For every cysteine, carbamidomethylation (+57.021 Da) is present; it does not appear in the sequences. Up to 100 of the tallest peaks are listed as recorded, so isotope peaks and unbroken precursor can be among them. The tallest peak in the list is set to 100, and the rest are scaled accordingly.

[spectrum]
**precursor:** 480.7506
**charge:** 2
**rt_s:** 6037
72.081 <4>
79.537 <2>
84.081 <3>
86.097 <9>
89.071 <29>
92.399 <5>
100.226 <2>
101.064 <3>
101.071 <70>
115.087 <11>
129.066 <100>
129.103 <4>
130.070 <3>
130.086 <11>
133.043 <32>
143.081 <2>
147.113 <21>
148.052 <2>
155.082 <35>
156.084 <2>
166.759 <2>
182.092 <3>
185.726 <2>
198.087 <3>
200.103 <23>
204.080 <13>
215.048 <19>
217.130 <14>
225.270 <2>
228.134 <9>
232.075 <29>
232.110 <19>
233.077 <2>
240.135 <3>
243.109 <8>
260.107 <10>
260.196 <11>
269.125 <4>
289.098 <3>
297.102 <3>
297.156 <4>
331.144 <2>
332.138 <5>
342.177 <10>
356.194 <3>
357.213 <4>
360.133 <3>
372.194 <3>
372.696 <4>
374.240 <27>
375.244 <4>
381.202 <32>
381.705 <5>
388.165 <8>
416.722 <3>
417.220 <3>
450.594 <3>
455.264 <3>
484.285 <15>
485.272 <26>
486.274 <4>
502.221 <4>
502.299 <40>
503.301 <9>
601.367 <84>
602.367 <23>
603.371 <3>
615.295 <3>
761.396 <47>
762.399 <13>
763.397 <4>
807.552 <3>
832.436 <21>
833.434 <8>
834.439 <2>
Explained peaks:
V immonium	72.08
K-NH3 immonium	84.08
L/I immonium	86.10
a2	101.07
int. AA-CO	115.09
b2	129.07
y1-H2O	129.10
b2 M+1	130.07
y1-NH3	130.09
C(cam) immonium	133.04
int. AA	143.08
y1	147.11
b3-H2O	182.09
b3	200.10
int. AC-CO	204.08
int. VQ	228.13
int. AC	232.08
int. CV-CO	232.11
int. AC M+1	233.08
int. QN	243.11
int. CV	260.11
y2	260.20
int. ACV	331.14
a4	332.14
int. VQN	342.18
int. QNL	356.19
y3-NH3	357.21
b4	360.13
y3	374.24
y3 M+1	375.24
y6²⁺	381.20
y6²⁺ M+1	381.71
int. CVQ	388.17
y7²⁺	416.72
y7²⁺ M+1	417.22
int. VQNL	455.26
y4-H2O	484.29
y4-NH3	485.27
y4-NH3 M+1	486.27
y4	502.30
y4 M+1	503.30
y5	601.37
y5 M+1	602.37
y5 M+2	603.37
y6	761.40
y6 M+1	762.40
y6 M+2	763.40
y7	832.44
y7 M+1	833.43
y7 M+2	834.44
Best match: GAACVQNLK, 0.99
Elemental formula: C39H69N13O13S
Calculated mass: 959.4859 Da
Share of listed intensity explained: 84%
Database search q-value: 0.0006
Protein match: Cytotoxin associated protein A (cagA, Q14U67)
Position in protein: 670-678
Measured neutral mass: 959.487 Da

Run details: Sample details: organism: Helicobacter pylori. Digestion was done with trypsin.